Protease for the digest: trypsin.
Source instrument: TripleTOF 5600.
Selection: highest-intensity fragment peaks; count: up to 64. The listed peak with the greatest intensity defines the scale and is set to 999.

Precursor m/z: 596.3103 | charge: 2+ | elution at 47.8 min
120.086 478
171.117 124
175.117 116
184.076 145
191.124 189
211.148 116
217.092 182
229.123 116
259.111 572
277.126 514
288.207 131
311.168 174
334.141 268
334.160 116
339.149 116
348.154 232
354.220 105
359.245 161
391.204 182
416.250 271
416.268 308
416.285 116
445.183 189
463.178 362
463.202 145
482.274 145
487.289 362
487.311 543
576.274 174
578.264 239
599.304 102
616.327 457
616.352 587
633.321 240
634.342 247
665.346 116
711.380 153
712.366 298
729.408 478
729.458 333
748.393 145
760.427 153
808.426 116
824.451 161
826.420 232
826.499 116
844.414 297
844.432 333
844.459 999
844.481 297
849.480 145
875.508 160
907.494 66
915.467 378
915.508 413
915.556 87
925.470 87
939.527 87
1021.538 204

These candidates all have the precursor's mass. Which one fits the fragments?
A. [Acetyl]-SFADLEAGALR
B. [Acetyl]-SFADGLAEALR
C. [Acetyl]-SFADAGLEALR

A, sequence [Acetyl]-SFADLEAGALR.

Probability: 90%
Identified fragments:
175.117,y1
288.207,y2
359.245,y3
416.268,y4
487.289,y5
616.352,y6
729.408,y7
844.459,y8
915.508,y9
277.126,b2
348.154,b3
463.178,b4
576.274,b5
599.304,y6-NH3
826.420,y8-H2O
259.111,b2-H2O
445.183,b4-H2O
229.123,internal DL
334.141,internal FAD